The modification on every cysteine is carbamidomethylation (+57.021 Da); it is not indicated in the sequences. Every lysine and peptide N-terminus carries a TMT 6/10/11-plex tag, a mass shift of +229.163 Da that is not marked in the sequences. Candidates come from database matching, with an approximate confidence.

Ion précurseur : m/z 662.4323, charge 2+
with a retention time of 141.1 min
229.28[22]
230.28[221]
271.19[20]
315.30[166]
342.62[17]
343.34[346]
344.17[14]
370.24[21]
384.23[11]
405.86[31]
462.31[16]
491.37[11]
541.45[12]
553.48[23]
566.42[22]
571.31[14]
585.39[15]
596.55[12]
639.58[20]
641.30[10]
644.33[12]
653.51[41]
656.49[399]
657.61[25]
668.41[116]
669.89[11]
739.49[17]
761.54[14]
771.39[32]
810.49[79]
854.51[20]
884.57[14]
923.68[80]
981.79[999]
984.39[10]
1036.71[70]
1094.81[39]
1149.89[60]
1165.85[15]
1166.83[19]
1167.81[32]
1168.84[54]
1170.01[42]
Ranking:
1) LPLDAALLIR	99%
Formula: C59[13C]4H111N14[15N]O15
Theoretical neutral mass: 1322.8489 Da
Intensity explained: 76%
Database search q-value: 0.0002
Annotation: 981.79: y9, 656.49: y6, 343.34: b1, 315.30: a1, 668.41: b4, 923.68: b7, 810.49: b6, 1036.71: b8, 1149.89: b9, 653.51: precursor-H2O(2+), 771.39: y7, 657.61: y6 iso1, 553.48: b3, 739.49: b5

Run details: Derived from Paratrimastix pyriformis. Sample conditions: material: cells; tmt channels: differential centrifugation subcellular fractions (LOPIT). Protease for the digest: trypsin. Acquired on Orbitrap Fusion with CID. MS2 resolution: low (0.5 m/z tolerance).